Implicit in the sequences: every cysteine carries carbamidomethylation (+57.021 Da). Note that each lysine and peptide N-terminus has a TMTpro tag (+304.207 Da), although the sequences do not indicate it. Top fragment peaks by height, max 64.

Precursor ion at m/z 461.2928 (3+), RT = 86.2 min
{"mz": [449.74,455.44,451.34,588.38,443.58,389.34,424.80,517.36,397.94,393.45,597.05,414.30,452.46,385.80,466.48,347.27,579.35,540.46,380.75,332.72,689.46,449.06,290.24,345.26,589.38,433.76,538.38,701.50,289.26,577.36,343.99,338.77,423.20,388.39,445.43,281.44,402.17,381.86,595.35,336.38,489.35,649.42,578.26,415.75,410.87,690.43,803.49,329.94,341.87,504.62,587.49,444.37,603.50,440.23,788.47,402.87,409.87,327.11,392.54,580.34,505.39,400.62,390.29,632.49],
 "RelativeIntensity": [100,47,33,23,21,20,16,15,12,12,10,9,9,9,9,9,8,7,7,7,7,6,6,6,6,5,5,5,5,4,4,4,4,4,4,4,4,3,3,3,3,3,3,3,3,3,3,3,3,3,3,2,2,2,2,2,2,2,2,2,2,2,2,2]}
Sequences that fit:
  LAVTNQK, probability 95%
Modifications: only the fixed ones
Chemical formula: C49[13C]14H110N12[15N]4O17
Protein match: Transforming acidic coiled-coil-containing protein 2 (TACC2, O95359)
Precursor neutral mass: 1380.857 Da
Stretches of unproven order: L1-A2
Annotation:
  451.34 y1
  579.35 y2
  347.27 y3²⁺
  397.94 y4²⁺
  489.35 b2
  588.38 b3
  689.46 b4
  803.49 b5
  466.48 b6²⁺
  393.45 b5-H2O²⁺
  455.44 p-H2O³⁺
  452.46 y1 isotope
  580.34 y2 isotope
  589.38 b3 isotope
  690.43 b4 isotope

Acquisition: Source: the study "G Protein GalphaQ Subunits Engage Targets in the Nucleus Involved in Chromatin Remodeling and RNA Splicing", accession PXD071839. Biological source: Homo sapiens. Sample conditions: strain: HEK293A; material: cells; extract: streptavidin pulldown of biotinylated proteins; multiplexed conditions: Galphaq(Q209L)-TurboID, Galphaq(wild type)-TurboID, TurboID-CaaX control. The proteins were cleaved with trypsin. Which instrument and fragmentation? Orbitrap Fusion and CID. Fragment tolerance: 0.5 m/z.